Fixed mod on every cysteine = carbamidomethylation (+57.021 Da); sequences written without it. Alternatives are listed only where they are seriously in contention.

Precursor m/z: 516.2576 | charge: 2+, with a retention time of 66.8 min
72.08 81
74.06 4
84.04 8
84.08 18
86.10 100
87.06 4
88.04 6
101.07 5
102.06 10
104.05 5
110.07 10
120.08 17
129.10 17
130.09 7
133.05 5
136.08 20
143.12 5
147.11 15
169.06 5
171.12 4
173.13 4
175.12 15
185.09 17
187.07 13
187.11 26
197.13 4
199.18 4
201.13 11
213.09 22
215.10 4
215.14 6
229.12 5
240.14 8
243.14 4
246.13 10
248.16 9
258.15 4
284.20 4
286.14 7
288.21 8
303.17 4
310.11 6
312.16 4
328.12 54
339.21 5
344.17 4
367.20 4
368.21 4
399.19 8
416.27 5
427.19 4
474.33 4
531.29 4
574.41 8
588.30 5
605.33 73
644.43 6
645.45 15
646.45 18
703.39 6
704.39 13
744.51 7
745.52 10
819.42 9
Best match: DPDVPFWR - good
Modified residues: none
Formula: C49H66N12O13
Calculated monoisotopic mass: 1030.4872 Da
Precursor error: +13.0 ppm
Share of listed intensity explained: 45%
Source protein: Enhancer of mRNA-decapping protein 4 (EDC4, Q6P2E9)
Specificity: one end was not made by the enzyme
Residues whose order the peaks leave open: D1-P2, P5-W7
Peak annotations: 72.08 -> V immonium; 605.33 -> y4; 328.12 -> b3; 187.11 -> int(DV-CO); 213.09 -> b2; 120.08 -> F immonium; 185.09 -> a2; 175.12 -> y1; 704.39 -> y5; 819.42 -> y6; 88.04 -> a1; 310.11 -> b3-H2O; 588.30 -> y4-NH3; 303.17 -> y4²⁺; 215.10 -> int(DV); 427.19 -> b4; 197.13 -> int(VP)

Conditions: This one is from Homo sapiens. Proteins were proteolysed with trypsin. Run on Q Exactive, fragmented with HCD.